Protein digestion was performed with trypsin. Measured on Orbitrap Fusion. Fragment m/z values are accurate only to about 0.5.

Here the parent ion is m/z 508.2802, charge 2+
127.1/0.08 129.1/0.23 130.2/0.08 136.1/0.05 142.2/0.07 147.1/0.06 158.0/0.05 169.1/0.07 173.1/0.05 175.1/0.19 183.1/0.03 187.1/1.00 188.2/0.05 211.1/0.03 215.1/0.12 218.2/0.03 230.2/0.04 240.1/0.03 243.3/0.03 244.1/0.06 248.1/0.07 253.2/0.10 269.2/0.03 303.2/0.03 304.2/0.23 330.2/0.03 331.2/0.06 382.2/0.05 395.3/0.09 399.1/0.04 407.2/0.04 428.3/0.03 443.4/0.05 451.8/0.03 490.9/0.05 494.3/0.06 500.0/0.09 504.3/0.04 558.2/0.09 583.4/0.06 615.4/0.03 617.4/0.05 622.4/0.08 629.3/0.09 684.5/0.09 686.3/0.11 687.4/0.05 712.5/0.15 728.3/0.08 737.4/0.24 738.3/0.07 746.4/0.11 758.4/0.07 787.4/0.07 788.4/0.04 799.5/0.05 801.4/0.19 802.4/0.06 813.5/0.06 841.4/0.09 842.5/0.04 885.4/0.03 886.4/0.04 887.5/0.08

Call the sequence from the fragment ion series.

With a charge of 2+, the precursor at m/z 508.2802 amounts to 1014.546 Da as a neutral molecule.

The y ladder begins at 19.018 (water plus a proton) and is read from the C-terminus:
y1 175.1: +156.1 = R
y2 304.2: +129.1 = E
y4 504.3: +200.1 = perhaps A + E, or L/I + S, or T + V (order unknown)
y5 617.4: +113.1 = L/I
y6 746.4: +129.0 = E
Whole peptide (MH+) minus the last y ion: 269.2 = perhaps L/I + R (order unknown)

Stepping through the b ions from the N-terminus, beginning from a proton (1.007):
b ion 399.1: +398.1 = residues left unassigned
b ion 583.4: +184.3 = perhaps A + L/I, or P + S (order unknown)
b ion 712.5: +129.1 = E
b ion 841.4: +128.9 = E
Gap between the last b ion and the whole peptide (MH+, less water): 156.1 = R

Joining the ladders at b 583.4 and y 504.3: 71.1 = A

Combined: <269.2>ELAEER. These steps give only the mass of each gap. L is written for L/I.

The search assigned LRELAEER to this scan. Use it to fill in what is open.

269.2 Da is LR, whose residues add up to 269.185.
Total: 1014.546 Da calculated, 1014.546 Da from the precursor.

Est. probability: 0.99
Fragment annotation:
175.1 y1
304.2 y2
504.3 y4
617.4 y5
746.4 y6
451.8 y7^2
399.1 b3
583.4 b5
712.5 b6
841.4 b7
158.0 y1-NH3
728.3 y6-H2O
885.4 y7-NH3
253.2 b2-NH3
382.2 b3-NH3
494.3 b4-H2O
813.5 a7
842.5 b7 iso1